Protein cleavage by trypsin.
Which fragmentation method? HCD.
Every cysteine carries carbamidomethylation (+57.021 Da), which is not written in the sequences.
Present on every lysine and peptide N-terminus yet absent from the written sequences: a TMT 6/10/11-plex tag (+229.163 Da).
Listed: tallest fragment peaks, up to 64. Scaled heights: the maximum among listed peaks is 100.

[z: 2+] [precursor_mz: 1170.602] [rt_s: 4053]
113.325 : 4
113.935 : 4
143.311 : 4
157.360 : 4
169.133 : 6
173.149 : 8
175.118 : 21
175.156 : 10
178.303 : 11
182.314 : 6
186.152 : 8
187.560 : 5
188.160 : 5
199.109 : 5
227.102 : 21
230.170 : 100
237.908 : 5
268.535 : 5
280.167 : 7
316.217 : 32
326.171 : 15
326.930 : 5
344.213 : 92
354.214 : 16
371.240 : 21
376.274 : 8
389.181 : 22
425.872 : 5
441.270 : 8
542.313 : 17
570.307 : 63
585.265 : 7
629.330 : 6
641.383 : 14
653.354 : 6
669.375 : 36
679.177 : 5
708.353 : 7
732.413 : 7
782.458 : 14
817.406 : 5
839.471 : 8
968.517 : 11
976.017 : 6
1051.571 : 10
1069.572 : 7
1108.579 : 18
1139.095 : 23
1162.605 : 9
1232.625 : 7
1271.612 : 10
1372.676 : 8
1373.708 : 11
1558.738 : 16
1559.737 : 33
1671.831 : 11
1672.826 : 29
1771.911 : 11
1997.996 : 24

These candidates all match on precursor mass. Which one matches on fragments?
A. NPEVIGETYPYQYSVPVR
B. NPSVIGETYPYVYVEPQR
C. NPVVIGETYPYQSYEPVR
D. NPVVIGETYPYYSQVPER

Selected: A, NPEVIGETYPYQYSVPVR. Matching b and y ions: 15 for A, 3 for B, 4 for C and 3 for D.

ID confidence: 0.99
Ion assignments:
| m/z | ion |
|---|---|
| 175.118 | y1 |
| 371.240 | y3 |
| 1108.579 | y9 |
| 1372.676 | y11 |
| 1558.738 | y13 |
| 1671.831 | y14 |
| 344.213 | b1 |
| 441.270 | b2 |
| 570.307 | b3 |
| 669.375 | b4 |
| 782.458 | b5 |
| 839.471 | b6 |
| 968.517 | b7 |
| 1069.572 | b8 |
| 1232.625 | b9 |
| 354.214 | y3-NH3 |
| 1051.571 | b8-H2O |
| 316.217 | a1 |
| 542.313 | a3 |
| 641.383 | a4 |
| 199.109 | int. PE-CO |
| 227.102 | int. PE |
| 326.171 | int. PEV |
| 389.181 | int. PYQ |
| 230.170 | tag ion |